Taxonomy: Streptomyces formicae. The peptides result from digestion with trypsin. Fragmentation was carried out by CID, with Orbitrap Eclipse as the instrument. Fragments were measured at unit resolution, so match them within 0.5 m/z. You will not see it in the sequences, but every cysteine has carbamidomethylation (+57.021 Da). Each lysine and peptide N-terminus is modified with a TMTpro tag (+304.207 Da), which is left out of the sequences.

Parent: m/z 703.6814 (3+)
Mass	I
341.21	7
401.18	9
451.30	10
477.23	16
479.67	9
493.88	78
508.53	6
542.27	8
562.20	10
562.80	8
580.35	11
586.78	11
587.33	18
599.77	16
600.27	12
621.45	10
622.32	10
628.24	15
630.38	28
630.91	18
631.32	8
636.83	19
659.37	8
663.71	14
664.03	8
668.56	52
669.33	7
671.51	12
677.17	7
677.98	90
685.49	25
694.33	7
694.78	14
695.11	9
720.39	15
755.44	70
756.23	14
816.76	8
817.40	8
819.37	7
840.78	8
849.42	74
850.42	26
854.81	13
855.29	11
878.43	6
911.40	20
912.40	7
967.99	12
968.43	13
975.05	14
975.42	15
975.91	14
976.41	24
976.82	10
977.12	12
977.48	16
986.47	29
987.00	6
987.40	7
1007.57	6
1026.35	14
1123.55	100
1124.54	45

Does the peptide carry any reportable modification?
No modification to report.

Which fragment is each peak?
1123.55 y10; 677.98 b11++; 493.88 b7++; 849.42 b6; 755.44 y6; 1124.54 y10 isotope; 986.47 b7; 850.42 b6 isotope; 911.40 y8; 630.91 y11++; 477.23 b2; 599.77 b9++; 720.39 b5; 628.24 b10++; 1026.35 y9; 854.81 b14++; 967.99 b16++; 621.45 b4; 562.20 y10++; 401.18 y3; 542.27 b8++; 816.76 y15++; 912.40 y8 isotope; 819.37 b13++

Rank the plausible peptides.
GDGSVEHPDGVPWAPER (0.99)

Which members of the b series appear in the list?
b2, b4, b5, b6, b7, b8, b9, b10, b11, b13, b14 and b16.